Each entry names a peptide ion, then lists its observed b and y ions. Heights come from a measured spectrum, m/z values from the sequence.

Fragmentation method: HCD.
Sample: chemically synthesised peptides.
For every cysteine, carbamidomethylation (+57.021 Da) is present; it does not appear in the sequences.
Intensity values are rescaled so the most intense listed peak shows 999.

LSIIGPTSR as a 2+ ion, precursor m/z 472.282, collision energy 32
175.119 50 y1
201.123 210 b2
230.629 20 y4²⁺
314.207 70 b3
315.682 20 y6²⁺
460.251 220 y4
517.273 999 y5
630.357 609 y6
743.441 160 y7
830.473 150 y8

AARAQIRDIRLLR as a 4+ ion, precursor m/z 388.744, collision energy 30
175.119 40 y1
288.203 10 y2
335.740 999 y5²⁺
384.235 50 b7²⁺
384.563 20 b10³⁺
393.253 10 y6²⁺
401.287 40 y3
418.598 10 y10³⁺
441.749 709 b8²⁺
498.278 20 b5

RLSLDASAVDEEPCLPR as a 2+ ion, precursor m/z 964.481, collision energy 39
175.119 389 y1
272.172 375 y2
385.256 83 y3
470.309 125 b4
585.336 999 b5
642.339 833 y5
743.405 97 b7
771.382 180 y6
814.442 166 b8
900.424 597 y7
913.510 166 b9
1015.451 69 y8
1028.537 569 b10
1114.520 97 y9
1157.580 264 b11
1185.557 111 y10
1286.622 347 b12
1343.626 458 y12
1458.653 69 y13